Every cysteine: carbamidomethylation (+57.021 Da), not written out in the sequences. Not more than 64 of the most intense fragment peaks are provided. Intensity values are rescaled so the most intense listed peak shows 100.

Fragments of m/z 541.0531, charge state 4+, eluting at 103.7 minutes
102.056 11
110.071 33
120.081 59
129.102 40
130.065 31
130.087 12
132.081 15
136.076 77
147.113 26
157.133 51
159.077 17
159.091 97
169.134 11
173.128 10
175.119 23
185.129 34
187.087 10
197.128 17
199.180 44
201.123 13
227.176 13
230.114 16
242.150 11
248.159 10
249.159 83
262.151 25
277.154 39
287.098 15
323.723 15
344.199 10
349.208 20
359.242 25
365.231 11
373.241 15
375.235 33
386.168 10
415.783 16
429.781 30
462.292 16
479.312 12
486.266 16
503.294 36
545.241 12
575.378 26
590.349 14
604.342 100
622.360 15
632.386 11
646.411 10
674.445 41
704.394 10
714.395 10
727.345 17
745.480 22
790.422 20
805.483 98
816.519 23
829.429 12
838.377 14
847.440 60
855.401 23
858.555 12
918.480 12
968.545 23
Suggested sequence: HKVPVIALVGNDAGWTQISR
Match probability: 0.99
Competing matches: none found
Formula: C97H157N29O27 | Calculated monoisotopic mass: 2160.1804 Da | Mass error: +1.4 ppm | Explained intensity: 50% | Bonds covered: 12 of 19 | Source protein: 2-hydroxyacyl-CoA lyase 2 (Ilvbl, Q8BU33) | Taxon: Mus musculus | Measured neutral mass: 2160.183 Da | Residues whose order the peaks leave open: H1-V3, P4-A7, G10-D12
Peaks accounted for: 604.34 = y5; 159.09 = imm W; 249.16 = b7^3; 847.44 = y7; 157.13 = IA-28 internal; 503.29 = y4; 185.13 = IA internal; 375.24 = y3; 110.07 = imm H; 429.78 = b8^2; 262.15 = y2; 175.12 = y1; 745.48 = b7; 790.42 = y6; 197.13 = VP internal; 230.11 = TQ internal; 486.27 = y4-17; 373.24 = b7^2; 287.10 = GND internal; 622.36 = b12^2; 201.12 = IS internal; 829.43 = y7-18; 918.48 = y8; 479.31 = b9^2; 858.56 = b8; 365.23 = b3; 242.15 = QI internal; 169.13 = VP-28 internal; 173.13 = IS-28 internal; 386.17 = VGND internal

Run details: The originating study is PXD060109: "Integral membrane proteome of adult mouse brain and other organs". The sample under study is from Mus musculus. Sample details: genotype: wild type; material: bladder; extract: integral membrane fraction (carbonate-extracted); time: adult. Protease: trypsin.